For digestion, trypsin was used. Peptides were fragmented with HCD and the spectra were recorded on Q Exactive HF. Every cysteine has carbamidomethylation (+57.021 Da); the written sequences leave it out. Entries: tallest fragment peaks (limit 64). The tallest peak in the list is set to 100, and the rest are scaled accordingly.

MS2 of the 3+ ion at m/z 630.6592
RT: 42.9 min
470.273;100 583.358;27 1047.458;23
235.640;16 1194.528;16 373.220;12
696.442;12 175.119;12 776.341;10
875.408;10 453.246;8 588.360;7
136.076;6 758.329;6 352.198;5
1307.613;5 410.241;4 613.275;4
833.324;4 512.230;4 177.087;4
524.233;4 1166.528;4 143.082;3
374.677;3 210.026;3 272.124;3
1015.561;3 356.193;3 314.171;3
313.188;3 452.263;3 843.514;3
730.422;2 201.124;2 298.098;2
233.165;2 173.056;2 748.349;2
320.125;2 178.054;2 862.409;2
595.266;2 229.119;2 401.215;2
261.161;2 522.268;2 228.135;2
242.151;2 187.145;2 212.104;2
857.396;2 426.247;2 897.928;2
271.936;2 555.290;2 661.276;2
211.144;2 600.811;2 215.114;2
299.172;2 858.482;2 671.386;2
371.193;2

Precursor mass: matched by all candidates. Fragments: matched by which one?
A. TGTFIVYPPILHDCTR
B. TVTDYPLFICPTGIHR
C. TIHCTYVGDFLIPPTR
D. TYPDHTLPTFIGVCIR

C - TIHCTYVGDFLIPPTR.

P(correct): 0.99
Matched peaks: 136.08 immonium Y, 173.06 GD internal, 175.12 y1, 187.15 a2, 211.14 IP internal, 233.17 FL-CO internal, 235.64 y4^2, 261.16 FL internal, 272.12 VGD internal, 298.10 HC internal, 320.13 GDF internal, 352.20 b3, 356.19 y3-NH3, 373.22 y3, 452.26 y4-H2O, 453.25 y4-NH3, 470.27 y4, 512.23 b4, 524.23 b9^2, 583.36 y5, 595.27 b5-H2O, 613.28 b5, 696.44 y6, 748.35 a6, 758.33 b6-H2O, 776.34 b6, 843.51 y7, 857.40 b7-H2O, 875.41 b7, 1015.56 y9, 1047.46 b9, 1166.53 a10, 1194.53 b10, 1307.61 b11